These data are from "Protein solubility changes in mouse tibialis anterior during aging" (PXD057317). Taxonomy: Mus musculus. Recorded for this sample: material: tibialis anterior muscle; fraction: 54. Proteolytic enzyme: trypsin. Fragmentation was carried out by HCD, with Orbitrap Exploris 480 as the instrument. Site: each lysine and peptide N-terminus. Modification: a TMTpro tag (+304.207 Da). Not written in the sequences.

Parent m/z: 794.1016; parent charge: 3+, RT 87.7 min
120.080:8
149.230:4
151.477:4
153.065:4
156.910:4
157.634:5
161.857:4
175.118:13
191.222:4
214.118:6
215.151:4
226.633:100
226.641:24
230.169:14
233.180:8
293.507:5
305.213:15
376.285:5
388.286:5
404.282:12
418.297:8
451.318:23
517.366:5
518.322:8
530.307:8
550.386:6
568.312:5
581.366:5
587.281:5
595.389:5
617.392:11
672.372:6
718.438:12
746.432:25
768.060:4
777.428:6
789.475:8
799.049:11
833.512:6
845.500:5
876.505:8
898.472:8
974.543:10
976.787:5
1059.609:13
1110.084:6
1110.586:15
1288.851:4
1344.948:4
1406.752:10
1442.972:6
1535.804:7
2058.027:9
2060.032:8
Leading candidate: VNVEVEFAEPEPERK
Assignment confidence: 99%
Mods: only the fixed ones
Elemental formula: C94[13C]14H172N22[15N]4O33
Matched intensity: 33%
Bond coverage: 9 of 14
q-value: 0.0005
Species: Mus musculus
Order taken from the database: F7-E9, P10-E11, P12-R14
Ion assignments:
120.080,imm. F
305.213,cleaved tag
376.285,a1
404.282,b1
451.318,y1
518.322,b2
530.307,y6++
617.392,b3
718.438,a4
746.432,b4
833.512,y4
845.500,b5
974.543,b6
1059.609,y6
1406.752,y9
1535.804,y10